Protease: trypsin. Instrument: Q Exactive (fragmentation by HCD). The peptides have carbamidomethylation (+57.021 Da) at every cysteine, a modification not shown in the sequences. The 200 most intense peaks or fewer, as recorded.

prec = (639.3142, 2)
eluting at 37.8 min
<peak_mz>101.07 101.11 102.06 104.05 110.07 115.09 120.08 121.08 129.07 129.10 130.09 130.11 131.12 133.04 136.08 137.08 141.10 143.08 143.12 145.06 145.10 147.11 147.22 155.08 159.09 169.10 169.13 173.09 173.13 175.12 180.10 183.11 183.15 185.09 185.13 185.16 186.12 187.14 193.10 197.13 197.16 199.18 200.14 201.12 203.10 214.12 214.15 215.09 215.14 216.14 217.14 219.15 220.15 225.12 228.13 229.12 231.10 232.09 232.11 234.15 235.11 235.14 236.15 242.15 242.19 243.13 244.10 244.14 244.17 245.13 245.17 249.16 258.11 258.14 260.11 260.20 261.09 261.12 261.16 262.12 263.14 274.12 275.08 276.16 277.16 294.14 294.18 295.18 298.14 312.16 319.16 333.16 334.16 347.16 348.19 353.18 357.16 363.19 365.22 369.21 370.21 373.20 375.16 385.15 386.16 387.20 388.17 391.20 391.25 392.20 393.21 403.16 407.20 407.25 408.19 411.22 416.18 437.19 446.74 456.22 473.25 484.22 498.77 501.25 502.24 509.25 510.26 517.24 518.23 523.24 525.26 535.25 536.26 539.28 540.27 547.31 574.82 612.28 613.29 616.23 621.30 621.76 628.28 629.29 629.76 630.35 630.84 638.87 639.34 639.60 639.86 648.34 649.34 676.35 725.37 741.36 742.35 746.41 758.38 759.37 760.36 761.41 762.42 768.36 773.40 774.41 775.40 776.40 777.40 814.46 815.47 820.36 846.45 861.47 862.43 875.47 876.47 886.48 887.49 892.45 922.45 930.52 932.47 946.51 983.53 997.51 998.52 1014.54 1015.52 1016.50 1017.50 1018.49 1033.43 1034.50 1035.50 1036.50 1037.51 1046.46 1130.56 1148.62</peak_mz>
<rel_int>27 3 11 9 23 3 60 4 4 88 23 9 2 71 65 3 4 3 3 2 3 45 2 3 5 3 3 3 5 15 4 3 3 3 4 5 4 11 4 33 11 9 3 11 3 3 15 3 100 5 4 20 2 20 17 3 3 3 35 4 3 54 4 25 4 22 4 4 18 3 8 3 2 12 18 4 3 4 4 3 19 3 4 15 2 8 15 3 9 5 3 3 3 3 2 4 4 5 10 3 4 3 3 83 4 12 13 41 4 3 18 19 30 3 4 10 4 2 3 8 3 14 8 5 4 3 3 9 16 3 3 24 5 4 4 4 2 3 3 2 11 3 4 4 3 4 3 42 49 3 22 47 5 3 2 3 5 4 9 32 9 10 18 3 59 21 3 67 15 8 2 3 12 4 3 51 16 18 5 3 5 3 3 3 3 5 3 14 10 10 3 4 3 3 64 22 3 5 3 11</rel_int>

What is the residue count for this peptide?
10 amino acid residues.

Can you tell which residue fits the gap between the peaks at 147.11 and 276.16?
Here the gap is 129.05, a match for glutamate (E) with its residue mass of 129.04.

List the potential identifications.
ELCVQLQMEK
Est. probability: 99%

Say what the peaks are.
ion	m/z
Q immonium	101.07
K immonium	101.11
a1	102.06
M immonium	104.05
y1-H2O	129.10
y1-NH3	130.09
y1-H2O isotope	130.11
C(cam) immonium	133.04
y1	147.11
a2	215.14
a2 isotope	216.14
b2-H2O	225.12
b2	243.13
y2-H2O	258.14
y2	276.16
y2 isotope	277.16
int QLQ	370.21
b3-H2O	385.15
b3-H2O isotope	386.16
int CVQ	388.17
b3	403.16
y3	407.20
y3 isotope	408.19
b4-H2O	484.22
int LCVQ	501.25
b4	502.24
y8-H2O 2+	509.25
y4-H2O	517.24
y4-NH3	518.23
y4	535.25
y4 isotope	536.26
b5-H2O	612.28
y5	648.34
y5 isotope	649.34
b6-H2O	725.37
y6-H2O	758.38
y6-NH3	759.37
y6-NH3 isotope	760.36
y6	776.40
y6 isotope	777.40
y7	875.47
y7 isotope	876.47
y8	1035.50
y8 isotope	1036.50
y9-H2O	1130.56

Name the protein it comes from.
Golgin subfamily A conserved domain-containing protein (PSYICH_LOCUS9704, A0A9P0CY28), residues 566 to 575.

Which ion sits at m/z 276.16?
The peak at m/z 276.16 comes from y2, that is, the last 2 residues (EK), charge 1+.